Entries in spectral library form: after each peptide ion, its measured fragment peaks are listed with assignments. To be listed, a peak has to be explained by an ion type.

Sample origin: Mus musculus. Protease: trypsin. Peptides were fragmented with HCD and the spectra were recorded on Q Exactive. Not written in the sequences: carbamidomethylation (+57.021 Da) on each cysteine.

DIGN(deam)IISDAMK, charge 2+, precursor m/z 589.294
  m/z 84.0815 intensidad 20 (K-17 immonium)
  m/z 86.0973 intensidad 71 (L/I immonium)
  m/z 88.0402 intensidad 3 (a1)
  m/z 104.0536 intensidad 2 (M immonium)
  m/z 129.1030 intensidad 15 (y1-18)
  m/z 130.0866 intensidad 7 (y1-17)
  m/z 147.1130 intensidad 15 (y1)
  m/z 201.1239 intensidad 100 (a2)
  m/z 229.1184 intensidad 21 (b2)
  m/z 278.1536 intensidad 2 (y2)
  m/z 286.1407 intensidad 6 (b3)
  m/z 349.1918 intensidad 4 (y3)
  m/z 383.1563 intensidad 2 (b4-18)
  m/z 401.1669 intensidad 8 (b4)
  m/z 514.2548 intensidad 2 (b5)
  m/z 551.2513 intensidad 15 (y5)
  m/z 664.3351 intensidad 15 (y6)
  m/z 777.4184 intensidad 13 (y7)
  m/z 892.4398 intensidad 3 (y8)
  m/z 949.4686 intensidad 30 (y9)
Probability: 0.99

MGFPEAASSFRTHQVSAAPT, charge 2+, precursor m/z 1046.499
  m/z 189.0704 intensidad 4 (b2)
  m/z 199.1080 intensidad 5 (y2-18)
  m/z 217.1187 intensidad 51 (y2)
  m/z 227.1033 intensidad 6 (internal-PE)
  m/z 288.1555 intensidad 7 (y3)
  m/z 298.1404 intensidad 6 (internal-PEA)
  m/z 336.1390 intensidad 6 (b3)
  m/z 369.1773 intensidad 4 (internal-PEAA)
  m/z 633.2710 intensidad 4 (b6)
  m/z 656.3284 intensidad 6 (y7-17)
  m/z 704.3083 intensidad 4 (b7)
  m/z 756.8752 intensidad 4 (y15-18^2)
  m/z 774.3606 intensidad 26 (b14^2)
  m/z 823.8918 intensidad 28 (b15^2)
  m/z 858.4133 intensidad 12 (b16-18^2)
  m/z 867.4100 intensidad 21 (b16^2)
  m/z 878.9372 intensidad 18 (y17^2)
  m/z 893.9221 intensidad 30 (b17-18^2)
  m/z 902.9272 intensidad 35 (b17^2)
  m/z 929.4415 intensidad 8 (b18-18^2)
  m/z 938.4457 intensidad 100 (b18^2)
  m/z 986.9724 intensidad 5 (b19^2)
  m/z 1214.6210 intensidad 4 (y11)
  m/z 1282.5912 intensidad 4 (b12)
  m/z 1301.6554 intensidad 5 (y12)
  m/z 1388.6910 intensidad 8 (y13)
  m/z 1419.6361 intensidad 10 (b13)
  m/z 1459.7235 intensidad 7 (y14)
  m/z 1530.7734 intensidad 6 (y15)
  m/z 1547.7100 intensidad 6 (b14)
  m/z 1646.7982 intensidad 4 (b15)
  m/z 1756.8726 intensidad 5 (y17)
  m/z 1804.8513 intensidad 4 (b17)
  m/z 1875.8916 intensidad 19 (b18)
Probability: 0.99